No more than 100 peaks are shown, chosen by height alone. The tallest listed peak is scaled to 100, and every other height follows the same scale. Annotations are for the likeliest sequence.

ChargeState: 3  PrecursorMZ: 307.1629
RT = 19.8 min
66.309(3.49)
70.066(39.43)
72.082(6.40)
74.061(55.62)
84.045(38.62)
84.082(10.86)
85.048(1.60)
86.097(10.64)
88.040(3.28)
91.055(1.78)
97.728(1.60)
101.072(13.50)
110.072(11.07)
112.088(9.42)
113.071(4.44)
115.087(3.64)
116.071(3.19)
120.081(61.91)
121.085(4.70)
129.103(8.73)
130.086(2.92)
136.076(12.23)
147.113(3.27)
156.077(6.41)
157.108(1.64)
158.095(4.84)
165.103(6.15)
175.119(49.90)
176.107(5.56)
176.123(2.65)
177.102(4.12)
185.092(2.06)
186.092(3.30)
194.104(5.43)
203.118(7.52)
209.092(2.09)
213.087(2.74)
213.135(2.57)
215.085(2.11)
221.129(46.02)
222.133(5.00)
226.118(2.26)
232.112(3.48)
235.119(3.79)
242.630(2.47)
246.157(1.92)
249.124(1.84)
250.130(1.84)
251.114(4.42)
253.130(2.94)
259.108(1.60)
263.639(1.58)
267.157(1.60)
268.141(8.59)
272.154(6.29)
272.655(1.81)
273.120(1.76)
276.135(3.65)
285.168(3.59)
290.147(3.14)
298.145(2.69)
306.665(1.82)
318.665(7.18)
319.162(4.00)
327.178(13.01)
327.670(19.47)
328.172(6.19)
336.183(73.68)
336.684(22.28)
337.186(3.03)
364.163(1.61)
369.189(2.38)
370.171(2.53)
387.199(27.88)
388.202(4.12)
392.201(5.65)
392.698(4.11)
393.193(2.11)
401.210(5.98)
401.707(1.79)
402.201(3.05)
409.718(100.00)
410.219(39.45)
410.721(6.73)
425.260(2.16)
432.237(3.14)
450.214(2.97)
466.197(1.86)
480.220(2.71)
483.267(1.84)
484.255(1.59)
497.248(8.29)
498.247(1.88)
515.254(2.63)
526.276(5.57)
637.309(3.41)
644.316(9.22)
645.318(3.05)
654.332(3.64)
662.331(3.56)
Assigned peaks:
175.119 y1
290.147 y2
387.199 y3
194.104 y3++
272.154 y4++
336.183 y5++
409.718 y6++
249.124 b2
157.108 y1-H2O
158.095 y1-NH3
273.120 y2-NH3
369.189 y3-H2O
370.171 y3-NH3
526.276 y4-NH3
263.639 y4-NH3++
654.332 y5-NH3
327.178 y5-H2O++
327.670 y5-NH3++
74.061 a1
221.129 a2
185.092 internal-PD-CO
213.087 internal-PD
276.135 internal-FQ
285.168 internal-QR
432.237 internal-FQR
497.248 internal-QRPD
70.066 imm P
84.045 imm Q-NH3
88.040 imm D
101.072 imm Q
112.088 imm R-NH3
120.081 imm F
85.048 imm Q-NH3 isotope
121.085 imm F isotope
176.123 y1 isotope
222.133 a2 isotope
272.655 y4++ isotope
328.172 y5-NH3++ isotope
336.684 y5++ isotope
337.186 y5++ 2nd isotope
388.202 y3 isotope
410.219 y6++ isotope
410.721 y6++ 2nd isotope
498.247 internal-QRPD isotope
Plausible peptides:
1. TFQRPDR	confident, 99%
Theoretical neutral mass: 918.4672 Da
Precursor error: -0.3 ppm
Matched intensity: 75%
Protein's organism: Mus musculus
Residues the ladder does not order: none

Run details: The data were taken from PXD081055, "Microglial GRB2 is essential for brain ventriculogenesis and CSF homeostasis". Sample from Mus musculus. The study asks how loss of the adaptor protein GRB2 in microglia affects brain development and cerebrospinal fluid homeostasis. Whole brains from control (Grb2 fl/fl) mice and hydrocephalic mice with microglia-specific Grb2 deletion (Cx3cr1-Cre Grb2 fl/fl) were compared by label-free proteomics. The digesting enzyme was trypsin. Instrument: Q Exactive Plus; fragmentation: HCD.